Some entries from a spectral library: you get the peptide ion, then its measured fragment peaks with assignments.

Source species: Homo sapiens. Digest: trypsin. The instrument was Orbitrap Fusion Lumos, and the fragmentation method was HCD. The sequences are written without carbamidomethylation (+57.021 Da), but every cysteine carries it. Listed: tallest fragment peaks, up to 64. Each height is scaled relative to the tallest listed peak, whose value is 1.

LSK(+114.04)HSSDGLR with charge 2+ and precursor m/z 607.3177
118.886|0.046
148.803|0.054
156.629|0.052
167.362|0.051
175.118|0.097 = y1
178.207|0.428
178.227|0.318
271.138|0.084
292.554|0.066
321.924|0.068
334.791|0.067
345.223|0.410 = y3
355.182|0.063
380.207|0.089
386.191|0.108 = y7++
425.249|0.083 = b3-H2O
426.456|0.057
443.260|0.107 = b3
507.258|0.443 = y8++
541.785|0.108
547.282|0.167 = y5
550.292|0.111
550.776|0.579 = y9++
552.318|0.103
555.763|0.075
578.805|0.140
580.316|0.083 = b4
598.311|0.276 = prec-H2O++
634.314|0.652 = y6
771.370|1.000 = y7
869.400|0.105 = b7
870.423|0.091
997.138|0.073
Est. probability: 0.99